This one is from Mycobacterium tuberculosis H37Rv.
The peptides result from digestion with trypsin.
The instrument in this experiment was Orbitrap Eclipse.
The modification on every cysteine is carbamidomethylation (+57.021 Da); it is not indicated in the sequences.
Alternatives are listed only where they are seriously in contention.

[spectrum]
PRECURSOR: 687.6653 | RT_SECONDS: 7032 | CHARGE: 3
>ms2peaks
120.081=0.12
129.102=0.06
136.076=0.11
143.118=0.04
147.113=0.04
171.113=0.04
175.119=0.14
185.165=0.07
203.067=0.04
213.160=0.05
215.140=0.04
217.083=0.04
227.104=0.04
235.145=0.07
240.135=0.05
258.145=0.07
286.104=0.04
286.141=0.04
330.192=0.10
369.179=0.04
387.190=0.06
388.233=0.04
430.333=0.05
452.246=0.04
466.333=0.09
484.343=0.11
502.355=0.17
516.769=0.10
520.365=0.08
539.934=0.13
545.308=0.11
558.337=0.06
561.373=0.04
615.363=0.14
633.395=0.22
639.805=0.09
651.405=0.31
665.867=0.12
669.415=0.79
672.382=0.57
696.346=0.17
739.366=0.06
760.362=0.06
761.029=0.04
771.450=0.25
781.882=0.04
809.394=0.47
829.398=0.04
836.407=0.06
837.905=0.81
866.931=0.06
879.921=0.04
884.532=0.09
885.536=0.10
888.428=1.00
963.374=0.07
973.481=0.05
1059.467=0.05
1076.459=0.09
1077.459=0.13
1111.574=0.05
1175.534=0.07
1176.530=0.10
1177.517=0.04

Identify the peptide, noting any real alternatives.
1. N[+0.9840]GITGPELMDEMREQALR, near certain

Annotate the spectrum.
175.119 [y1], 452.246 [y7²⁺], 516.769 [y8²⁺], 639.805 [y10²⁺], 696.346 [y11²⁺], 809.394 [y13²⁺], 837.905 [y14²⁺], 888.428 [y15²⁺], 973.481 [y17²⁺], 286.141 [b3], 387.190 [b4], 829.398 [y14-NH3²⁺], 879.921 [y15-NH3²⁺], 369.179 [b4-H2O], 258.145 [a3]

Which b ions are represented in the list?
b3 and b4.

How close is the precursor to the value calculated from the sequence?
The calculated value is m/z 687.6628, and the resulting error is +3.6 ppm.

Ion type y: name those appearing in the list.
y1, y7, y8, y10, y11, y13, y14, y15 and y17.